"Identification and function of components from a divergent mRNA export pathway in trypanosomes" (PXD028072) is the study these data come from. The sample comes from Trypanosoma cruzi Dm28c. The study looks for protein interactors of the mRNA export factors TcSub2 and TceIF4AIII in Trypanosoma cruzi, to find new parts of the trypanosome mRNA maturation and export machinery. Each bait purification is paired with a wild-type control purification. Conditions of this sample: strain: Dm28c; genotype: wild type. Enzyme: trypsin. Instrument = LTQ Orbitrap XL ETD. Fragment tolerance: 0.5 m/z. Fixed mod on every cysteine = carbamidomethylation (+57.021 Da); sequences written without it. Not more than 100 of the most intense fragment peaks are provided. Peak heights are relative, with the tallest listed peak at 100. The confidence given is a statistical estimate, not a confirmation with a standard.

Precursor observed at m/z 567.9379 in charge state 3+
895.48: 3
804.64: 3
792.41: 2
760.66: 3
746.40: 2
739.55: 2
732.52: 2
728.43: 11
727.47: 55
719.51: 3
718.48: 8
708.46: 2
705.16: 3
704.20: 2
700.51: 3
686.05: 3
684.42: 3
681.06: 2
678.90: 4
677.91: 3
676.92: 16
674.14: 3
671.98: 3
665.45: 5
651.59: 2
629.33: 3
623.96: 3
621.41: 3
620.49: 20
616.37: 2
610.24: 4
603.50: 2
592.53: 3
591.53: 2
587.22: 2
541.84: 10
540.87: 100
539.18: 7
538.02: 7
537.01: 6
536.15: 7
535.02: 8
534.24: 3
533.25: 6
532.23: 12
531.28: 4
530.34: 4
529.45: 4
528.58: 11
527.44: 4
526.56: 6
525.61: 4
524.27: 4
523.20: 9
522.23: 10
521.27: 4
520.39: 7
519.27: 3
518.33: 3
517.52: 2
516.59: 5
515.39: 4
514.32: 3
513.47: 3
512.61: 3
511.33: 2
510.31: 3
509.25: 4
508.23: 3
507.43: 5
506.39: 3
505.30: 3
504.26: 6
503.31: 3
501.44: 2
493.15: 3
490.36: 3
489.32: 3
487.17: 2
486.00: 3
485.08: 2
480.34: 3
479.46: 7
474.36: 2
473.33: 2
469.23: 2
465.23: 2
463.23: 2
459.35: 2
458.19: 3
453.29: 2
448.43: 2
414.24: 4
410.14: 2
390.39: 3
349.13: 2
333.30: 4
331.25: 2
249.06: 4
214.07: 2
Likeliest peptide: TM[Oxidation]TLGSTVDDFKQDK, firm, 99%
Mods: oxidation on M2
Chemical formula: C71H116N18O28S
Monoisotopic mass: 1700.7927 Da
Precursor mass error: -0.5 ppm
Share of listed intensity explained: 23%
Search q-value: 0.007
Protein: D-isomer specific 2-hydroxyacid dehydrogenase-protein (TCDM_03590, V5B3E2)
Protein positions: 31-45
Organism: Trypanosoma cruzi
Neutral mass: 1700.792 Da
Residues whose order the peaks leave open: T1-M2, G5-V8, K12-K15
What each peak is:
518.33  y4
665.45  y5
895.48  y7
620.49  y11++
676.92  y12++
727.47  y13++
249.06  b2
463.23  b4
718.48  y13-H2O++
528.58  y14-H2O+++ or y14-NH3+++